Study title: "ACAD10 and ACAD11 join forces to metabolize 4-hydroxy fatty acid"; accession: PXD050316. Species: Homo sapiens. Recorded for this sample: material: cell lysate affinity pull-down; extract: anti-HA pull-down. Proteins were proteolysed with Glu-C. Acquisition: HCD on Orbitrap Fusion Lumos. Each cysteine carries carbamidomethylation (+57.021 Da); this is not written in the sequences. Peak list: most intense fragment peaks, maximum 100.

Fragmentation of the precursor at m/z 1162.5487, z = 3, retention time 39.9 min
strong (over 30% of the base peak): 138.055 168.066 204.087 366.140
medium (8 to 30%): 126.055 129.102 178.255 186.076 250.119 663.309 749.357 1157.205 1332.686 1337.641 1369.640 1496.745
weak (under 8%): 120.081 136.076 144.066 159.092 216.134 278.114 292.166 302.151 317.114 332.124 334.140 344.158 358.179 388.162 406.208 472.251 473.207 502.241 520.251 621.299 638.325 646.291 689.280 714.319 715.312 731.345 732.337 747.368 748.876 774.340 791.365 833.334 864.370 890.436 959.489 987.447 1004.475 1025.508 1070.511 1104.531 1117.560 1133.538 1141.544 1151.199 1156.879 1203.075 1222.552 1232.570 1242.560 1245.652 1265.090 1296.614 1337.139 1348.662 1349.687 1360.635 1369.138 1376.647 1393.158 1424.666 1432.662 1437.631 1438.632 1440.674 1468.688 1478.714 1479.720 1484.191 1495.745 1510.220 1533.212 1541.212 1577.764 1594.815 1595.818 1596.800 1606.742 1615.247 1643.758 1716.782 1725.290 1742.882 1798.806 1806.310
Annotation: 120.081 Imm-F, 136.076 Imm-Y, 159.092 Imm-W, 250.119 a2, 278.114 b2, 302.151 b5-H2O++, 334.140 y2, 344.158 int. NTQ, 358.179 int. PIM(ox), 388.162 int. SNW, 406.208 b3, 472.251 int. KNTQ, 502.241 b4-H2O, 520.251 b4, 621.299 b5, 646.291 y5-NH3, 663.309 y5, 731.345 b6-H2O, 732.337 b6-NH3, 749.357 b6, 774.340 y6-NH3, 791.365 y6, 890.436 y7, 959.489 b8, 987.447 y8-NH3, 1004.475 y8, 1117.560 y9, 1232.570 b21-NH3++, 1245.652 y10, 1332.686 y11, 1432.662 y24++, 1478.714 y12-NH3, 1479.720 y12-NH3 M+1, 1495.745 y12, 1496.745 y12 M+1, 1510.220 b26-H2O++, 1594.815 y13, 1595.818 y13 M+1
Plausible peptides:
1. NYKNTQPIM(ox)NTN(deam)GSYFVYSKLNVQKSNWE isolated at M+1: moderate
2. NYKNTQPIM(ox)N(deam)TNGSYFVYSKLNVQKSNWE isolated at M+1: very weak